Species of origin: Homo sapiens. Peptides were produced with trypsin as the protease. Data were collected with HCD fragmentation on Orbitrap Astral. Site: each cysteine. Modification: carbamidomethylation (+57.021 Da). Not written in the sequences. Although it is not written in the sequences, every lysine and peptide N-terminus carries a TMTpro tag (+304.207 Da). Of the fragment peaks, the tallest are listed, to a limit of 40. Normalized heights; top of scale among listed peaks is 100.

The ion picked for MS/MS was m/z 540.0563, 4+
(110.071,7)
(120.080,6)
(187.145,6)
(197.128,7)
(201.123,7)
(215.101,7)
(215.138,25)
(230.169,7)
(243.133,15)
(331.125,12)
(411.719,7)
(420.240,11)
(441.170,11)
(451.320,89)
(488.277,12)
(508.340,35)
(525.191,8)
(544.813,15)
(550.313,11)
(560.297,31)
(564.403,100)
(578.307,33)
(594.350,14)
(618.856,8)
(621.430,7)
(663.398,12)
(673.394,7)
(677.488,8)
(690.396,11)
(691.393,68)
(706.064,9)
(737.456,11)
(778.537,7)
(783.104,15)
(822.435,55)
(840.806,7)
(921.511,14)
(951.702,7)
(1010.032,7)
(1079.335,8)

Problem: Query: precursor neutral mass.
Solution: Mass (neutral) 2156.196 Da, computed as (m/z − 1.00728) × 4.

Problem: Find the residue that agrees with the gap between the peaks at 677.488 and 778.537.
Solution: For a gap of 101.049, the match is threonine (T), with residue mass 101.048.

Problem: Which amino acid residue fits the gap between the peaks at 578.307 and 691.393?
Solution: Observed difference: 113.086. Matching residue: leucine or isoleucine (L/I). Residue mass: 113.084.

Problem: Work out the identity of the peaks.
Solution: int TI-CO (187.145) | int TI-H2O (197.128) | int SL (201.123) | int TI (215.138) | int TND (331.125) | b1 (420.240) | y1 (451.320) | a3 (550.313) | b3-H2O (560.297) | y2 (564.403) | b3 (578.307) | y9^2+ (618.856) | a4 (663.398) | y3 (677.488) | b4 (691.393) | y4 (778.537) | b5 (822.435) | b6 (921.511)

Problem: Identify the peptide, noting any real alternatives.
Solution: DASLMVTNDGATILK - very strong, 99%